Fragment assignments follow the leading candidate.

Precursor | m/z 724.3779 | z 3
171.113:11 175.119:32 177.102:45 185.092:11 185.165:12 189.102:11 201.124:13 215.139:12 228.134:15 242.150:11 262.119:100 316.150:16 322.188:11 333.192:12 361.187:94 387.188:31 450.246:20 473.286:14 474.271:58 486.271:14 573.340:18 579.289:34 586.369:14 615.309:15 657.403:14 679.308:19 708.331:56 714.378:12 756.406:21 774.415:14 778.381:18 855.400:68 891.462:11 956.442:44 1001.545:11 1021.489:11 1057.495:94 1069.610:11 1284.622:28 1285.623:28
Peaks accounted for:
175.119 → y1
322.188 → y2
450.246 → y3
579.289 → y4
708.331 → y5
855.400 → y6
956.442 → y7
1057.495 → y8
1284.622 → y11
262.119 → b2
361.187 → b3
474.271 → b4
573.340 → b5
774.415 → b8
1001.545 → b11
756.406 → b8-H2O
177.102 → a1
333.192 → a3
171.113 → internal GI
215.139 → internal IT
228.134 → internal GIG
1285.623 → y11 iso1
Suggested sequence: [Carbamidomethyl]-FGVIVGSGIGGITTFEEQFR (favoured, 75%)
Observed mass: 2170.112 Da

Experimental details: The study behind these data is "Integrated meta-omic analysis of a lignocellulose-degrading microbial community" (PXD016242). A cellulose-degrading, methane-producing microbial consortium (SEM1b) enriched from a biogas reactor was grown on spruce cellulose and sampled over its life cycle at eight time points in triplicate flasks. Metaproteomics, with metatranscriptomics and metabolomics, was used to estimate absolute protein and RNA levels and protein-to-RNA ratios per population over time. Enzymatic digestion was performed using trypsin. Fragmentation was carried out by HCD, with Q Exactive as the instrument.